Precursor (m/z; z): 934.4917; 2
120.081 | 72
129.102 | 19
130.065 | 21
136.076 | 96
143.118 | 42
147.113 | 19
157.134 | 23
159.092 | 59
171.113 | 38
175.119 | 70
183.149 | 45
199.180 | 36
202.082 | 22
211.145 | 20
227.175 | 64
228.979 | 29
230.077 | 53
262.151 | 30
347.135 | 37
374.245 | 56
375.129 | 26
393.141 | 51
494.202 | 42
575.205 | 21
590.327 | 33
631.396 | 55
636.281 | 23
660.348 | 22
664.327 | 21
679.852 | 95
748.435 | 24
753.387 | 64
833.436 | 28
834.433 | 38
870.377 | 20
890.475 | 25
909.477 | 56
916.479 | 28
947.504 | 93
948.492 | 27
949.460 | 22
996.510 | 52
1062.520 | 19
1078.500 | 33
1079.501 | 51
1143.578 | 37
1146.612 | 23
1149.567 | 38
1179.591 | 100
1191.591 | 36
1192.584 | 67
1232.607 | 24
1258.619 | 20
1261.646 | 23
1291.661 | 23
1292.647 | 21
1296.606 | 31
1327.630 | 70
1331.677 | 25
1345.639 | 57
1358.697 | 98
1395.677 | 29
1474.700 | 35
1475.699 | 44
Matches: {"LLFVVM[Oxidation]SDPSSLSESIK": "99%"}
Modifications: oxidation on M6; Molecular formula: C83H138N18O28S; Calculated monoisotopic mass: 1866.9649 Da; Matched intensity: 24%; Bonds covered: 9 of 16; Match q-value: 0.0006; Measured neutral mass: 1866.969 Da; Stretches of unproven order: P9-S11, L12-I16
Labelled peaks:
* 147.113 = y1
* 947.504 = y9
* 1062.520 = y10
* 1149.567 = y11
* 1296.606 = y12
* 1395.677 = y13
* 227.175 = b2
* 374.245 = b3
* 1192.584 = b11
* 129.102 = y1-18
* 833.436 = y8-17
* 1232.607 = y12-64
* 1331.677 = y13-64
* 199.180 = a2
* 120.081 = immonium F

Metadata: The digestion used trypsin. Spectra were acquired by HCD fragmentation; the instrument was Orbitrap Exploris 480.